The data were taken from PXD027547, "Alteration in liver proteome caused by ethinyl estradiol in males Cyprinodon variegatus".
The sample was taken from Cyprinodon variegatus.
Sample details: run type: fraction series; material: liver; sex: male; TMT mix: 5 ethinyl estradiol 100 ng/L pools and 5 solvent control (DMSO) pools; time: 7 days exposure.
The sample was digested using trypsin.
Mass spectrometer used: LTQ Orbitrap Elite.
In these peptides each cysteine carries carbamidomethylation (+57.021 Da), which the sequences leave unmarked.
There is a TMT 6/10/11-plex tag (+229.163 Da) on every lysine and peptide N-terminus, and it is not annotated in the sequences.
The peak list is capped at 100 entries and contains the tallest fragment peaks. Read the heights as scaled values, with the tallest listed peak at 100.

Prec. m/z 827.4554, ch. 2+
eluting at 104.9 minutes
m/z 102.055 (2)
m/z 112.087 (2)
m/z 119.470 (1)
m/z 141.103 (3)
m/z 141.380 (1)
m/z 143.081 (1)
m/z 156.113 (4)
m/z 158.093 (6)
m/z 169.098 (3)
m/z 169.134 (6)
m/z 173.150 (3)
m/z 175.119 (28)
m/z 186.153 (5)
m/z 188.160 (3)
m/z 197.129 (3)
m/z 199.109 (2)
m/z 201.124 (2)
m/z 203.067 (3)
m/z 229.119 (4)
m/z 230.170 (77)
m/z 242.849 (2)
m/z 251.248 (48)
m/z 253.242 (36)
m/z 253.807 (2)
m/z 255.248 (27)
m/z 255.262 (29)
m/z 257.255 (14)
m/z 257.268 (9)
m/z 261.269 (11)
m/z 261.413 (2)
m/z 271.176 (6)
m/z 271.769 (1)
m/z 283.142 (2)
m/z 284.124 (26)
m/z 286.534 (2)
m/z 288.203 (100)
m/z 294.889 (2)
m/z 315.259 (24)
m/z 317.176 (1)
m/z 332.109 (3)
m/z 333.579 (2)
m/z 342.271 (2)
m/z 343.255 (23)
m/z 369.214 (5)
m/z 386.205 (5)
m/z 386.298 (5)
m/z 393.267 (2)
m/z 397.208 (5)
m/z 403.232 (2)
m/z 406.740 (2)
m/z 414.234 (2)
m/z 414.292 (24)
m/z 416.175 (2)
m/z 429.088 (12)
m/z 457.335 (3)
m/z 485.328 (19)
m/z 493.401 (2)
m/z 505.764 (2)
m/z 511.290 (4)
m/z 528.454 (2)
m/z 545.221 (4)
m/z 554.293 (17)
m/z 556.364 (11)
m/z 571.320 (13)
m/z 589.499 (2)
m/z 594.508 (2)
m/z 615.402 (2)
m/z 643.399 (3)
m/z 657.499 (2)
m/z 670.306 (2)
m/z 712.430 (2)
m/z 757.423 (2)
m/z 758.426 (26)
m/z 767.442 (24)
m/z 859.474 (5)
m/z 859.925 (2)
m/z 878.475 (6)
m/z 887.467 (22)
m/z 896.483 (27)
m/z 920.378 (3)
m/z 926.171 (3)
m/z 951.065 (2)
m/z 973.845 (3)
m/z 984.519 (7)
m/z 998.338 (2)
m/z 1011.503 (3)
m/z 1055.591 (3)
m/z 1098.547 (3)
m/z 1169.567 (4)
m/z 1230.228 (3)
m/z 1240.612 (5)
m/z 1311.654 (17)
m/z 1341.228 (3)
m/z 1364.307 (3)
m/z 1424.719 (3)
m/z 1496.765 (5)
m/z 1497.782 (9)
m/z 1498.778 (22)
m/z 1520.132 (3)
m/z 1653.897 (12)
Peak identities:
y1	175.119
y2	288.203
y3	403.232
y5	571.320
y7	767.442
y8	896.483
y9	1011.503
y10	1098.547
y12	1240.612
y13	1311.654
b1	343.255
b2	414.292
b3	485.328
b4	556.364
b5	643.399
b6	758.426
b7	887.467
b8	984.519
y1-NH3	158.093
y2-NH3	271.176
y3-NH3	386.205
y5-NH3	554.293
y8-H2O	878.475
a1	315.259
a2	386.298
a3	457.335
a5	615.402
a7	859.474
precursor	1653.897
internal PA-CO	141.103
internal AA	143.081
internal PA	169.098
internal PV-CO	169.134
internal PV	197.129
internal DL-CO	201.124
internal SD	203.067
internal DL	229.119
internal PAD	284.124
internal SDE	332.109
internal PADL	397.208
imm E	102.055
imm R-NH3	112.087
whole tag	230.170
Top candidate: IAAASDEPVPADLR 0.99
Modifications: only the fixed ones
Protein's organism: Cyprinodon variegatus
Precursor neutral mass: 1652.896 Da